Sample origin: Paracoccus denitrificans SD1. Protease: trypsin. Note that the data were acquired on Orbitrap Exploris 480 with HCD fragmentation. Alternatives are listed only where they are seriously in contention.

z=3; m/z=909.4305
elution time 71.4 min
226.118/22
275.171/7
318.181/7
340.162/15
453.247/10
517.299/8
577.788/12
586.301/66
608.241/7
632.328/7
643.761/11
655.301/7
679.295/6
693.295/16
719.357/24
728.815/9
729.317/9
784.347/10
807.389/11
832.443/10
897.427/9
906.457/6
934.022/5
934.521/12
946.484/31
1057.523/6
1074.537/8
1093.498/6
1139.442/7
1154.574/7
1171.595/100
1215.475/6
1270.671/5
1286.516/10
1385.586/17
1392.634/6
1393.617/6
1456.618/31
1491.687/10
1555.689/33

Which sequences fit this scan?
AVFTM[Oxidation]QFDHYEAVPQNISDEIQK
Estimated confidence: almost certain
Other possibilities: none in contention

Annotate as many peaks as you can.
275.171 y2, 517.299 y4, 632.328 y5, 719.357 y6, 832.443 y7, 946.484 y8, 1074.537 y9, 1171.595 y10, 586.301 y10²⁺, 1270.671 y11, 318.181 b3, 1385.586 b11, 693.295 b11²⁺, 1456.618 b12, 728.815 b12²⁺, 1555.689 b13, 1057.523 y9-NH3, 1154.574 y10-NH3, 577.788 y10-NH3²⁺, 1491.687 b13-CH4SO, 226.118 internal-PQ, 340.162 internal-PQN, 453.247 internal-PQNI, 655.301 internal-PQNISD, 729.317 b12²⁺ M+1

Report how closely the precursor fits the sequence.
m/z calculated: 909.4304. Resulting error: +0.1 ppm.

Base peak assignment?
It is y10 at m/z 1171.595: the last 10 residues (PQNISDEIQK), charge 1+.

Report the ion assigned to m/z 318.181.
Identity of m/z 318.181: b3 - the first 3 residues (AVF), charge 1+.

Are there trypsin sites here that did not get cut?
Missed sites: 0.